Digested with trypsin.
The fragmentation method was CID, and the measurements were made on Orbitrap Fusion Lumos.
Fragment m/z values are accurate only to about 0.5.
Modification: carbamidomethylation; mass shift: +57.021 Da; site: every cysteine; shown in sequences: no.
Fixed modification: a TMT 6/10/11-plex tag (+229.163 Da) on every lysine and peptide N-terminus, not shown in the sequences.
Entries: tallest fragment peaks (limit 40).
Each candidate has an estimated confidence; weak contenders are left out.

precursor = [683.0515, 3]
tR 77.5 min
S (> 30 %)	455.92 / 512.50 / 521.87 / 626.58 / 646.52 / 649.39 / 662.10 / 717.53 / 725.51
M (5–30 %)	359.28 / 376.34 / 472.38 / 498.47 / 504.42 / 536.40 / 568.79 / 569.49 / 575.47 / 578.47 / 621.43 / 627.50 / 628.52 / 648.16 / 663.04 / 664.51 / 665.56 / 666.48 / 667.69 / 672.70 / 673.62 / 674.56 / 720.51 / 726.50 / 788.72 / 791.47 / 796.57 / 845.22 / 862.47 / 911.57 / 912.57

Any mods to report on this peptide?
No modification to report.

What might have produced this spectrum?
VSEHLDLLDAPGVLPSR [very high]

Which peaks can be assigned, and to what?
y3 at 359.28; b6^2+ at 455.92; y4 at 472.38; b7^2+ at 512.50; b8^2+ at 568.79; b9^2+ at 626.58; b10^2+ at 662.10; b4-18 at 664.51; y7 at 725.51; y7 M+1 at 726.50; b13^2+ at 788.72; y8 at 796.57; b14^2+ at 845.22; y9 at 911.57; y9 M+1 at 912.57

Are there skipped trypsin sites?
Missed sites: 0.

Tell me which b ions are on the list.
b6, b7, b8, b9, b10, b13 and b14.